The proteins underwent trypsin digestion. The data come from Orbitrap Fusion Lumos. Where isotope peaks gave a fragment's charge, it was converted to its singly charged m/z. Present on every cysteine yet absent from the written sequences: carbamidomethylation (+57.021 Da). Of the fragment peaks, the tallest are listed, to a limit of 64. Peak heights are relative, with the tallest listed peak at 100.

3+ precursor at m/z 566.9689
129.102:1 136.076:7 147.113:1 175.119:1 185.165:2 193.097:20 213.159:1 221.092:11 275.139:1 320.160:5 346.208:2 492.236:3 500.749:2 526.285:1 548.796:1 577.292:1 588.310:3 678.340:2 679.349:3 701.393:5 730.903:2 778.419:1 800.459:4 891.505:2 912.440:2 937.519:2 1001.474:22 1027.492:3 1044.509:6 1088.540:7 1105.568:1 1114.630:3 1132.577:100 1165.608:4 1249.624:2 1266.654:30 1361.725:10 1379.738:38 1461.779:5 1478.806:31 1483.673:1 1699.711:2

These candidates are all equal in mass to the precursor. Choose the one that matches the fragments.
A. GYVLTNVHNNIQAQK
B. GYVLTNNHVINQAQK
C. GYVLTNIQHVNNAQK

Choose B, GYVLTNNHVINQAQK. b and y ion matches: 10 for A, 13 for B and 9 for C.

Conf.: 99%
Matched peaks:
147.113 y1
346.208 y3
588.310 y5
701.393 y6
800.459 y7
937.519 y8
526.285 y9++
1165.608 y10
1266.654 y11
1379.738 y12
1478.806 y13
221.092 b2
320.160 b3
129.102 y1-H2O
1249.624 y11-NH3
1361.725 y12-H2O
1461.779 y13-NH3
730.903 y13-H2O++
193.097 a2
185.165 internal VL-CO
213.159 internal VL
136.076 immonium Y